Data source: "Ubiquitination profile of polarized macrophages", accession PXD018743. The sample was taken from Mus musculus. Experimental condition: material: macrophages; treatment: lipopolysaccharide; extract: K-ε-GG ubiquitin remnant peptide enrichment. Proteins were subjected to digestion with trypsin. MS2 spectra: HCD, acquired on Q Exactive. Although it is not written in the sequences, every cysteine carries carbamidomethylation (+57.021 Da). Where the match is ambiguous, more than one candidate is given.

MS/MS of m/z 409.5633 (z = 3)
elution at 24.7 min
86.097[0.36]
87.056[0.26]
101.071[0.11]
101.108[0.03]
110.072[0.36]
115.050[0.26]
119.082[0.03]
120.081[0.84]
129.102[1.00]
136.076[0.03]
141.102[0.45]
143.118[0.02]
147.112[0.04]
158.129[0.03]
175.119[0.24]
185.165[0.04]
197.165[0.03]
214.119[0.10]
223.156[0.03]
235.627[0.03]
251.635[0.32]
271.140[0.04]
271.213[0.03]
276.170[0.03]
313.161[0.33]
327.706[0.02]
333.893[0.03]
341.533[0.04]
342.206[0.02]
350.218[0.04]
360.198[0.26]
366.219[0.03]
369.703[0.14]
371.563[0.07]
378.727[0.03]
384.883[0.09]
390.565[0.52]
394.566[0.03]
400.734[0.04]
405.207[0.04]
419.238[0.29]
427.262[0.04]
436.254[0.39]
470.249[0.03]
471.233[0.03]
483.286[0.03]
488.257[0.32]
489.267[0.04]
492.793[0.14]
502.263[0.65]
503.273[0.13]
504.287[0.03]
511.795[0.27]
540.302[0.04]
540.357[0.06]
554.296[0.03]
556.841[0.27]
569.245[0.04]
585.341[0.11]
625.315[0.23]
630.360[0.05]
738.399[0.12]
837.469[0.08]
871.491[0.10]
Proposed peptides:
  FK[+114.0429]VLHQGQR, probability 99%
Molecular formula: C54H87N19O14; Share of listed intensity explained: 39%; Bonds covered: 7 of 8; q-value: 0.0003; Protein: LON peptidase N-terminal domain and RING finger protein 3 (Lonrf3, Q9D4H7); Residues: 629-637; Taxon: Mus musculus; Measured neutral mass: 1225.668 Da; Residues whose order the peaks leave open: G7-Q8
Peak assignments: 86.097 L/I immonium, 101.071 Q immonium, 110.072 H immonium, 120.081 F immonium, 175.119 y(1), 313.161 y(5)^2, 350.218 int. VLH, 360.198 y(3), 369.703 y(6)^2, 419.238 y(7)^2, 470.249 y(4)-H2O, 471.233 y(4)-NH3, 488.257 y(4), 540.302 y(8)^2, 585.341 b(4)-NH3, 625.315 y(5), 738.399 y(6), 837.469 y(7)